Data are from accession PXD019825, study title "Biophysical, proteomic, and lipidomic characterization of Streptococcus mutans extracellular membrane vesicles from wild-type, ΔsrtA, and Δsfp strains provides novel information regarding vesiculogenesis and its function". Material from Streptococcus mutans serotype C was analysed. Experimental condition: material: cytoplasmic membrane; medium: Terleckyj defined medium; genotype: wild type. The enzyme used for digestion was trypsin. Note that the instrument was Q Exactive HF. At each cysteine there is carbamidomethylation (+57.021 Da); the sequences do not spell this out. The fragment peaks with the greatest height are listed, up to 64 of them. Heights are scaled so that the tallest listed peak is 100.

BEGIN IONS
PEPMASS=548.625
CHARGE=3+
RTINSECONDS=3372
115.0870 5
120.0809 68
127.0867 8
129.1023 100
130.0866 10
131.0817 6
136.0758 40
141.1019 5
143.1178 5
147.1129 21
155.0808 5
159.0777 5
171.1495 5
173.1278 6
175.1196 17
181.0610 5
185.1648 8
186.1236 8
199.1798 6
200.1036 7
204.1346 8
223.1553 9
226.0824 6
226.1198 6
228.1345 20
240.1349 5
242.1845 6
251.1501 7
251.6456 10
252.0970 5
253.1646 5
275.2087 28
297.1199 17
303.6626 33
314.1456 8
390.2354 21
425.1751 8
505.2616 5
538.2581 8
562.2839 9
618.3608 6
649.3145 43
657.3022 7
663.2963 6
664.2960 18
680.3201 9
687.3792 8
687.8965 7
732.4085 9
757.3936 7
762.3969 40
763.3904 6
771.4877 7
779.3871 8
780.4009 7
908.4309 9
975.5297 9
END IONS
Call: ENAQLLNVISGN(+0.98)DKK (prob. 99%)
Calculated monoisotopic mass: 1642.8526 Da
Matched intensity: 42%
Taxon: Streptococcus mutans
Neutral mass: 1642.853 Da
Residues whose order the peaks leave open: E1-V8
Fragment assignments: 129.1023 y1-H2O, 130.0866 y1-NH3, 147.1129 y1, 226.0824 b2-H2O, 275.2087 y2, 297.1199 b3-H2O, 314.1456 int(NAQ), 390.2354 y3, 425.1751 b4-H2O, 505.2616 y4, 538.2581 b5-H2O, 562.2839 y5, 649.3145 y6, 762.3969 y7